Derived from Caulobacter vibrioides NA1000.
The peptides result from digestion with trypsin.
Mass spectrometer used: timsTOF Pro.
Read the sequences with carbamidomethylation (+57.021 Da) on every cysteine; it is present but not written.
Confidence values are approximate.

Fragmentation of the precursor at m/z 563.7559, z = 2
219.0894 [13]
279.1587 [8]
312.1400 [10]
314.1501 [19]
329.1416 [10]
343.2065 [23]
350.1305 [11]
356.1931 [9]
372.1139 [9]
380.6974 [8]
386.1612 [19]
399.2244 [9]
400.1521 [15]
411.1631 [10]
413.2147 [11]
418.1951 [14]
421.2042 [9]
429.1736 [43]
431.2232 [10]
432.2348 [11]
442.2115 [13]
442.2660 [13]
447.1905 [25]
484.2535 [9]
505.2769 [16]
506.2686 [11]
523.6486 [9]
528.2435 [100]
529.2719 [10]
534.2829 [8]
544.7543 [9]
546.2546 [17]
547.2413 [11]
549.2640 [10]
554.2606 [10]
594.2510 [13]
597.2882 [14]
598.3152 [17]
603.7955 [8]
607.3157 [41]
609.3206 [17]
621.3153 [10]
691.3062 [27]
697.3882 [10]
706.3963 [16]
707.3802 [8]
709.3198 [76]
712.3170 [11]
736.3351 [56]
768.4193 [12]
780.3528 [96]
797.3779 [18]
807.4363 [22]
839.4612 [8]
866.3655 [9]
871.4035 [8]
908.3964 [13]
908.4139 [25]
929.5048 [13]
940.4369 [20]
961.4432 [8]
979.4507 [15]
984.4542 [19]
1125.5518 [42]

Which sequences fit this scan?
* DPFSVYAQAE - 99%

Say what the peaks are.
- 418.20: y4+
- 447.19: b4+
- 546.25: b5+
- 709.32: b6+
- 780.35: b7+
- 908.41: b8+
- 979.45: b9+
- 329.14: y3-H2O+
- 429.17: b4-H2O+
- 528.24: b5-H2O+
- 691.31: b6-H2O+
- 961.44: b9-H2O+
- 421.20: internal-SVYA